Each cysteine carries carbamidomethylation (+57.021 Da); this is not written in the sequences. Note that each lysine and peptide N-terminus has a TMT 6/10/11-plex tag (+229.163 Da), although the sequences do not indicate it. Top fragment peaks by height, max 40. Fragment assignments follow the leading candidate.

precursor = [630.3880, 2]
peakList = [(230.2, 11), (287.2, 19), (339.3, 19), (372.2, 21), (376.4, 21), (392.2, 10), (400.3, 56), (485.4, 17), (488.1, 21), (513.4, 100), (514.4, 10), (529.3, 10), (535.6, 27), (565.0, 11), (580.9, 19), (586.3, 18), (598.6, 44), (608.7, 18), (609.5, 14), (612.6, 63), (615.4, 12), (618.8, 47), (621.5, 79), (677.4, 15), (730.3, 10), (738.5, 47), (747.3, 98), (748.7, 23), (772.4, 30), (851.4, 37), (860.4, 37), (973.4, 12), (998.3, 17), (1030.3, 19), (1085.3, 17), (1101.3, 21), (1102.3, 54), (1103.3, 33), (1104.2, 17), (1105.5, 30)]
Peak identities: 747.3 is y_6, 860.4 is y_7, 287.2 is b_1, 400.3 is b_2, 513.4 is b_3, 738.5 is b_5, 392.2 is y_3-NH3, 372.2 is a_2, 485.4 is a_3, 621.5 is p-H2O^2, 514.4 is b_3 iso1
Sequence: GIIPQLFSR [confident, 99%]
PTMs: only the fixed ones
Molecular formula: C56[13C]4H99N14[15N]O14
Calculated monoisotopic mass: 1258.7600 Da
Precursor mass error: +1.1 ppm
Species: Homo sapiens
Residues whose order the peaks leave open: P4-Q5, L6-R9

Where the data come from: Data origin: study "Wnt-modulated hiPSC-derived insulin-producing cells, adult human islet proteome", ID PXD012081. Source species: Homo sapiens. The sample: run type: fraction series; material: hiPSC-derived pancreatic endocrine cells and adult pancreatic islets (mixed in TMT pool); extract: basic pH reversed-phase peptide fraction. Digestion of the proteins employed trypsin. Spectra from Orbitrap Fusion, fragmentation method CID. Low-resolution MS/MS; allow 0.5 m/z on fragment masses.